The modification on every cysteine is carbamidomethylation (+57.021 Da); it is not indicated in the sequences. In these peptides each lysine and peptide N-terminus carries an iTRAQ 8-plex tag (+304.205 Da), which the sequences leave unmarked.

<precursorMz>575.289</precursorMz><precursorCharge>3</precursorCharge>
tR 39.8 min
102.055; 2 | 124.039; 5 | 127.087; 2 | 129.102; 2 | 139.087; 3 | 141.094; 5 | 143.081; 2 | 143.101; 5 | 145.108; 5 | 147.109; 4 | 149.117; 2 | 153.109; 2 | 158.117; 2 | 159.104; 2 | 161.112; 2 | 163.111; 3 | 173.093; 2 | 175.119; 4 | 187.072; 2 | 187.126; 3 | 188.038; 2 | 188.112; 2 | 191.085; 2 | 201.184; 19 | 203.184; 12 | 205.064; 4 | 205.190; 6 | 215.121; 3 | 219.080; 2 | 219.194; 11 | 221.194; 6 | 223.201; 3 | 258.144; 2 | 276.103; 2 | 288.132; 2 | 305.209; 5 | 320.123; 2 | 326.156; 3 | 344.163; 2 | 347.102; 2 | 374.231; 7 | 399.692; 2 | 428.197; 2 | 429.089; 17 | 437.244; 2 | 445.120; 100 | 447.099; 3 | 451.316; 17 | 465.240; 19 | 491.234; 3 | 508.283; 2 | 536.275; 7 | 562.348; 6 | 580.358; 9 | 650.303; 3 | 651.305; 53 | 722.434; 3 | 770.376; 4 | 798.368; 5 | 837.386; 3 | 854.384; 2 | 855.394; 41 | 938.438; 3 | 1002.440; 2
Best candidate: CADFGM[Oxidation]AAEK
Probability correct: 99%
Modified residues: oxidation on M6; Formula: C59[13C]14H118N18[15N]2O23S2; Calculated monoisotopic mass: 1722.8531 Da; Share of listed intensity explained: 40%; Bond coverage: 8 of 9; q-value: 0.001; Source protein: Propionyl-CoA carboxylase beta chain, mitochondrial (Pccb, P07633); Location: 92-101; Neutral mass: 1722.845 Da
Peak identities: {"451.316": "y1", "580.358": "y2", "722.434": "y4", "465.240": "b1", "536.275": "b2", "651.305": "b3", "798.368": "b4", "855.394": "b5", "1002.440": "b6", "562.348": "y2-H2O", "837.386": "b5-H2O", "938.438": "b6-CH4SO", "437.244": "a1", "508.283": "a2", "770.376": "a4", "276.103": "internal GM[Oxidation]A", "320.123": "internal DFG", "102.055": "immonium E", "305.209": "tag ion"}

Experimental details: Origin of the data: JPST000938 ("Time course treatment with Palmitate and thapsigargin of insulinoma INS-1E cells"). Sample origin: Rattus rattus. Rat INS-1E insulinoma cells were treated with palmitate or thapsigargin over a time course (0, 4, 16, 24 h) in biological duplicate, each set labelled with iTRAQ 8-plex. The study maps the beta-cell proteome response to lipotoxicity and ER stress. Peptides were generated by digestion with trypsin. Peptides were fragmented with HCD and the spectra were recorded on LTQ Orbitrap Velos.